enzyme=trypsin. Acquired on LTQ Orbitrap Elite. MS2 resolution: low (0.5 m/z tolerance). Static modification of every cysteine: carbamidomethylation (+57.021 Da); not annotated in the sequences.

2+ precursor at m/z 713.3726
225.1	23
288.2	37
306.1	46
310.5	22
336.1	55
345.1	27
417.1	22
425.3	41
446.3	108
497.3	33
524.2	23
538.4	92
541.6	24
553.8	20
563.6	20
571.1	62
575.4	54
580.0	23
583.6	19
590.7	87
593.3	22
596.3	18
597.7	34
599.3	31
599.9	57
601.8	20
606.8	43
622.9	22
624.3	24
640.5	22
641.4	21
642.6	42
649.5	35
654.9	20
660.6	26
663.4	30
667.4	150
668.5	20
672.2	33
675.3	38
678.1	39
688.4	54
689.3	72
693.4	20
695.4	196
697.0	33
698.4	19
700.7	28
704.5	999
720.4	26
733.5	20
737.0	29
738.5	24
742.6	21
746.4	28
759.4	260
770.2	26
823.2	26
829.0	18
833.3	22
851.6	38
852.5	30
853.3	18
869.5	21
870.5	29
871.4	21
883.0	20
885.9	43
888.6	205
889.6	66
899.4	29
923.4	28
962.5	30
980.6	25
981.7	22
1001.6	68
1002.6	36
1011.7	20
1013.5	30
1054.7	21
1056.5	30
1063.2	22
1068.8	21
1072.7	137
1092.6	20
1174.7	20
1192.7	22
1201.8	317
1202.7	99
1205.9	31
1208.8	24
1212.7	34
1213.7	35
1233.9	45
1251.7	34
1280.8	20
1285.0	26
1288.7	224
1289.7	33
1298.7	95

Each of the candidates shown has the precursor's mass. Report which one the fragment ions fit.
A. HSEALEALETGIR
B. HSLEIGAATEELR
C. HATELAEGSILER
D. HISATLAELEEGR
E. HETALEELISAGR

Answer: A
Matching the b and y ions to the spectrum gives 21 for A, 8 for B, 5 for C, 5 for D and 5 for E.

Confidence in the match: high
Fragment assignments: 225.1 b2+, 425.3 b4+, 446.3 y4+, 538.4 b5+, 575.4 y5+, 667.4 b6+, 668.5 b6+ isotope, 688.4 y6+, 704.5 prec-H2O++, 720.4 b7-H2O+, 738.5 b7+, 759.4 y7+, 851.6 b8+, 870.5 y8-H2O+, 888.6 y8+, 889.6 y8+ isotope, 962.5 b9-H2O+, 980.6 b9+, 1001.6 y9+, 1002.6 y9+ isotope, 1054.7 y10-H2O+, 1072.7 y10+, 1201.8 y11+, 1202.7 y11+ isotope, 1251.7 b12+, 1288.7 y12+, 1289.7 y12+ isotope